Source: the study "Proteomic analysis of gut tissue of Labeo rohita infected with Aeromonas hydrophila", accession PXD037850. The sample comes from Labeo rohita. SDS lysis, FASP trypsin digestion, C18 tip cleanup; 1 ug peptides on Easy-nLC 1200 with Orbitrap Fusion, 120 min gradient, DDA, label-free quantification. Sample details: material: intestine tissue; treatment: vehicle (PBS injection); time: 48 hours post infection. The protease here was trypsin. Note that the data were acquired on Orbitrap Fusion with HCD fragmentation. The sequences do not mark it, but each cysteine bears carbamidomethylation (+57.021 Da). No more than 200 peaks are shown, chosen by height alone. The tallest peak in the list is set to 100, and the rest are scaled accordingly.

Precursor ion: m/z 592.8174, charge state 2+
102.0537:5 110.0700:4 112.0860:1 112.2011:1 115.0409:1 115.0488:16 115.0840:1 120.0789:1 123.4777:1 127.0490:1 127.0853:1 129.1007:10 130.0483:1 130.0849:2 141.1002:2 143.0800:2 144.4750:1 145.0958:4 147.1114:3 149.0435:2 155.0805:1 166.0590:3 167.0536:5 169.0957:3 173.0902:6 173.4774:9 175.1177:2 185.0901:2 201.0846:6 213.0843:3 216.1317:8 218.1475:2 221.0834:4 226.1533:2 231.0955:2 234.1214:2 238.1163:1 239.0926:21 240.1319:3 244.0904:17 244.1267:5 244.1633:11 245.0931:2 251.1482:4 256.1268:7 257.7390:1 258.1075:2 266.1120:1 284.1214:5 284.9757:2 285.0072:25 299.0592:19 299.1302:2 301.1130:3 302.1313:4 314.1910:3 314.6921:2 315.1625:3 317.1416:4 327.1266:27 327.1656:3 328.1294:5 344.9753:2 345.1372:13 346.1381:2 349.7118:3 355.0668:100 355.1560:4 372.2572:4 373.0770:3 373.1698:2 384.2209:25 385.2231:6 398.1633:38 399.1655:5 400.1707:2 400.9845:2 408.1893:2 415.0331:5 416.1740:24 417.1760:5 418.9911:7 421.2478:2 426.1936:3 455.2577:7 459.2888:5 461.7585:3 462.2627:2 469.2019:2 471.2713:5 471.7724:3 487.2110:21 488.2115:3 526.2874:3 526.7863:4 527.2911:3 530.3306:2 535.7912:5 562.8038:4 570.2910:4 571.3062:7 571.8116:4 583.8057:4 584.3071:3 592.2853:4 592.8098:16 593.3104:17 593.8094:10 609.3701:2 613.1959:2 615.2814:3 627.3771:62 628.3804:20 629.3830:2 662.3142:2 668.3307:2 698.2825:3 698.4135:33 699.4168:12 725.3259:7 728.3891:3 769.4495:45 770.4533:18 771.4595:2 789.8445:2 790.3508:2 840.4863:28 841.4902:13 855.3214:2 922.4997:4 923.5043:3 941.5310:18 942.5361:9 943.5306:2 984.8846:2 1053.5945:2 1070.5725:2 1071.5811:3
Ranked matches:
  (carb)-AETAAAPASKPK, probability 0.90
Modified residues: carbamylation on the N-terminus
Elemental formula: C50H85N15O18
Precursor mass error: +0.5 ppm
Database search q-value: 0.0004
Measured neutral mass: 1183.620 Da
Explained peaks: [(102.0537, "immonium E"), (115.0488, "b1+"), (115.0840, "internal AA-CO"), (129.1007, "y1-H2O+"), (130.0849, "y1-NH3+"), (141.1002, "internal AP-CO"), (143.0800, "internal AA"), (145.0958, "internal TA-CO"), (147.1114, "y1+"), (155.0805, "internal TA-H2O"), (169.0957, "internal AP"), (173.0902, "internal TA"), (213.0843, "internal ET-H2O"), (216.1317, "internal SK"), (226.1533, "y2-H2O+"), (231.0955, "internal ET"), (238.1163, "internal PAS-H2O"), (240.1319, "internal AAP"), (244.0904, "b2+"), (244.1267, "internal TAA"), (244.1633, "y2+"), (245.0931, "b2+ iso1"), (256.1268, "internal PAS"), (284.1214, "internal ETA-H2O"), (302.1313, "internal ETA"), (314.1910, "y6++"), (314.6921, "y6++ iso1"), (315.1625, "internal TAAA"), (317.1416, "a3+"), (327.1266, "b3-H2O+"), (327.1656, "internal APAS"), (328.1294, "b3-H2O+ iso1"), (345.1372, "b3+"), (346.1381, "b3+ iso1"), (349.7118, "y7++"), (372.2572, "y3+"), (373.1698, "internal ETAA"), (384.2209, "internal PASK"), (385.2231, "internal PASK iso1"), (398.1633, "b4-H2O+"), (399.1655, "b4-H2O+ iso1"), (400.1707, "b4-H2O+ iso2"), (416.1740, "b4+"), (417.1760, "b4+ iso1"), (459.2888, "y4+"), (469.2019, "b5-H2O+"), (471.2713, "y10++"), (471.7724, "y10++ iso1"), (487.2110, "b5+"), (488.2115, "b5+ iso1"), (526.7863, "y11-H2O++"), (527.2911, "y11-H2O++ iso1"), (530.3306, "y5+"), (535.7912, "y11++"), (583.8057, "parent-H2O++"), (584.3071, "parent-H2O++ iso1"), (592.8098, "parent++"), (593.3104, "parent++ iso1"), (593.8094, "parent++ iso2"), (609.3701, "y6-H2O+"), (627.3771, "y6+"), (628.3804, "y6+ iso1"), (629.3830, "y6+ iso2"), (698.4135, "y7+"), (699.4168, "y7+ iso1"), (769.4495, "y8+"), (770.4533, "y8+ iso1"), (771.4595, "y8+ iso2"), (840.4863, "y9+"), (841.4902, "y9+ iso1"), (941.5310, "y10+"), (942.5361, "y10+ iso1"), (1070.5725, "y11+"), (1071.5811, "y11+ iso1")]